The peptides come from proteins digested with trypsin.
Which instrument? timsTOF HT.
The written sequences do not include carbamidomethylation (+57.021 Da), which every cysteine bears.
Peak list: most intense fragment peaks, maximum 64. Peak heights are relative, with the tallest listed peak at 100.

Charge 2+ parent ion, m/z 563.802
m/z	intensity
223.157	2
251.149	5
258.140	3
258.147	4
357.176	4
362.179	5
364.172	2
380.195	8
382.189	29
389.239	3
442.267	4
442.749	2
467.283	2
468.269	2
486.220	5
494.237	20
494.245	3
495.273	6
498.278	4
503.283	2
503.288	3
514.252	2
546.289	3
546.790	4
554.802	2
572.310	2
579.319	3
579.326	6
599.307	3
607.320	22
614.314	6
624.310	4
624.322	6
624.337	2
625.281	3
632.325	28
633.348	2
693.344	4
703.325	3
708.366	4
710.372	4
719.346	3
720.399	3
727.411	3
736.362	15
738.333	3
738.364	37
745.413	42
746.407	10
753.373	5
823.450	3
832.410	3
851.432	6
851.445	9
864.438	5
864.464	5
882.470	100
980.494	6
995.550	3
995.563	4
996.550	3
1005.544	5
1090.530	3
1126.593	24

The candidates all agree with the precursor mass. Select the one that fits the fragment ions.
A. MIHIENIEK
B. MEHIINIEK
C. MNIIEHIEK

The answer is A. Matched b and y ions: 13 for A, 8 for B and 6 for C.

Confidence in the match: 0.99
Matched peaks: 223.157: internal IH-CO, 251.149: internal IH, 258.147: y2-H2O, 357.176: internal IEN, 380.195: internal HIE, 382.189: b3, 389.239: y3, 467.283: a4, 486.220: internal ENIE, 494.237: internal HIEN, 495.273: b4, 498.278: y8++, 503.283: y4, 554.802: precursor-H2O++, 614.314: y5-H2O, 624.322: b5, 632.325: y5, 727.411: y6-H2O, 738.364: b6, 745.413: y6, 823.450: a7, 851.445: b7, 864.464: y7-H2O, 882.470: y7, 980.494: b8, 995.550: y8, 996.550: y8 isotope, 1126.593: precursor